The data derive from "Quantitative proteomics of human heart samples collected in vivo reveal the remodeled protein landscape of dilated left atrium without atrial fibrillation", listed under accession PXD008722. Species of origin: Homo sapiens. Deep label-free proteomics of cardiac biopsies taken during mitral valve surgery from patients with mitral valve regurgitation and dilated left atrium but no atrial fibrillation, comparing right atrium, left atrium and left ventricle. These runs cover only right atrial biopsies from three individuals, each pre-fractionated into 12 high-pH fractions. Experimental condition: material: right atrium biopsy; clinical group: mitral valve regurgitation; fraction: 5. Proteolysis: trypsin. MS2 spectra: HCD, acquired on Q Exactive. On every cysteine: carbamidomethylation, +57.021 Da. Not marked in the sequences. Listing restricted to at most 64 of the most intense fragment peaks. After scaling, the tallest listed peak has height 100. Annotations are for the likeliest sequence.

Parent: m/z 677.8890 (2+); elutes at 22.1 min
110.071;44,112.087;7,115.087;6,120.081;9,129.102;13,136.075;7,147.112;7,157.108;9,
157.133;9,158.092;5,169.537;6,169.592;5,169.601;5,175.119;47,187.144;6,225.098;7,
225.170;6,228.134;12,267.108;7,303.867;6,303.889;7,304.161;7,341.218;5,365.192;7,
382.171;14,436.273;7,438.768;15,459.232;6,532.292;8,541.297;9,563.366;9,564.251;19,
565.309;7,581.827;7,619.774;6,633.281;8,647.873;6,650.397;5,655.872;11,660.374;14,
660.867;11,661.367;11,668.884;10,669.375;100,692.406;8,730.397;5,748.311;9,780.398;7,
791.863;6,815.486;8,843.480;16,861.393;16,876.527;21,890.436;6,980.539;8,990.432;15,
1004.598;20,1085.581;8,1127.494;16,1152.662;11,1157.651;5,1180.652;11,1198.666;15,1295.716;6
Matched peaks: 175.119 = y(1) | 1085.581 = y(9) | 1198.666 = y(10) | 730.397 = b(6) | 843.480 = b(7) | 980.539 = b(8) | 541.297 = b(9)++ | 1180.652 = b(10) | 157.108 = y(1)-H2O | 158.092 = y(1)-NH3 | 532.292 = b(9)-H2O++ | 581.827 = b(10)-H2O++ | 815.486 = a(7) | 1152.662 = a(10) | 668.884 = precursor-H2O++ | 669.375 = precursor-NH3++ | 228.134 = internal-LN | 110.071 = imm. H | 112.087 = imm. R-NH3 | 120.081 = imm. F
Peptide call: RLNFAQIHTVR
ID confidence: 99%
PTMs: none
Calculated mass: 1353.7630 Da
Error: +0.4 ppm
Intensity explained: 46%
From protein: Dystrophin (DMD, P11532)
Position in protein: 1968-1978
Taxon: Homo sapiens
Observed mass: 1353.763 Da
Order not fixed by the main ion series: N3-Q6